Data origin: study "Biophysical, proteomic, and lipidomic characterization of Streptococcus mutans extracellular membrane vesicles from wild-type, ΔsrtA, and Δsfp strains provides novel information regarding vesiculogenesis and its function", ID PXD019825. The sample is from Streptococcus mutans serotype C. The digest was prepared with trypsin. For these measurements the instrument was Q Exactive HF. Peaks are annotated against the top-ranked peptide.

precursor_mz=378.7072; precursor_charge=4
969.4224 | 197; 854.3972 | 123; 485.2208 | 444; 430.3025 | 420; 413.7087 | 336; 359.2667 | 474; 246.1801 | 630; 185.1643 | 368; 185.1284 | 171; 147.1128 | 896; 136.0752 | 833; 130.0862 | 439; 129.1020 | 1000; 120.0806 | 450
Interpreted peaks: 147.11 = y1 +K | 246.18 = y2 +V | 359.27 = y3 +L | 430.30 = y4 +A | 854.40 = b7 | 969.42 = b8 +D | 485.22 = b8^2+ | 129.10 = y1-H2O | 130.09 = y1-NH3 | 185.13 = int. IA | 120.08 = F immonium | 136.08 = Y immonium
Candidates: {"DKKFDGYDIALVK": "firm"}
Mods: none | Molecular formula: C70H110N16O21 | Error: -2.3 ppm | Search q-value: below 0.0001 | Protein's organism: Streptococcus mutans